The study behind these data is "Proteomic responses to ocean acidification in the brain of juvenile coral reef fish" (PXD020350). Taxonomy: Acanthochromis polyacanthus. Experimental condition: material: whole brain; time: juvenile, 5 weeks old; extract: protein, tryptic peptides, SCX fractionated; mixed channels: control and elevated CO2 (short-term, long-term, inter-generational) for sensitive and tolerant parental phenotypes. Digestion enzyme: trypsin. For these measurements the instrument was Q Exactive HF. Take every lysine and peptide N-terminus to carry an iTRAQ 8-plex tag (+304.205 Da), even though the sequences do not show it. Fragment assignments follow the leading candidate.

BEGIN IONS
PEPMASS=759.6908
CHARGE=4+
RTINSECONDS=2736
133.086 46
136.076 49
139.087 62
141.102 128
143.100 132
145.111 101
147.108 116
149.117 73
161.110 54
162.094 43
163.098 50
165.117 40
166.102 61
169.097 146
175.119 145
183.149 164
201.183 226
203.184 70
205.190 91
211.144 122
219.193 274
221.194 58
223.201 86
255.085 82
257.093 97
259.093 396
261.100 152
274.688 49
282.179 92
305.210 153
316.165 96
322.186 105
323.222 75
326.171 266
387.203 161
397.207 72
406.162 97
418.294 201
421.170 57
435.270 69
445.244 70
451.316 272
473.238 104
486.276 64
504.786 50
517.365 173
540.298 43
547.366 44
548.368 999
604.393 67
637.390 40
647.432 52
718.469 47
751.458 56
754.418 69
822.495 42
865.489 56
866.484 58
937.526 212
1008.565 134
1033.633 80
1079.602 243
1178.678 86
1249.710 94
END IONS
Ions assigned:
451.316,y1+ +K
548.368,y2+ +P
274.688,y2++
647.432,y3+ +V
718.469,y4+ +A
1033.633,y7+ +PAF
418.294,b1+ +I
517.365,b2+ +V
604.393,b3+ +S
751.458,b4+ +F
822.495,b5+ +A
937.526,b6+ +D
1008.565,b7+ +A
1079.602,b8+ +A
1178.678,b9+ +V
1249.710,b10+ +A
282.179,internal API
316.165,internal PAF
326.171,internal PID
387.203,internal APAF
397.207,internal APID
421.170,internal SFAD
473.238,internal PIDF
305.210,tag ion
Sequence: IVSFADAAVAPIDFPIAPAFAVPK
How sure: very high, 99%
Close rivals: -
Mods: only the fixed ones
Elemental formula: C132[13C]14H227N31[15N]2O36
Calculated mass: 3034.7357 Da
Share of listed intensity explained: 49%
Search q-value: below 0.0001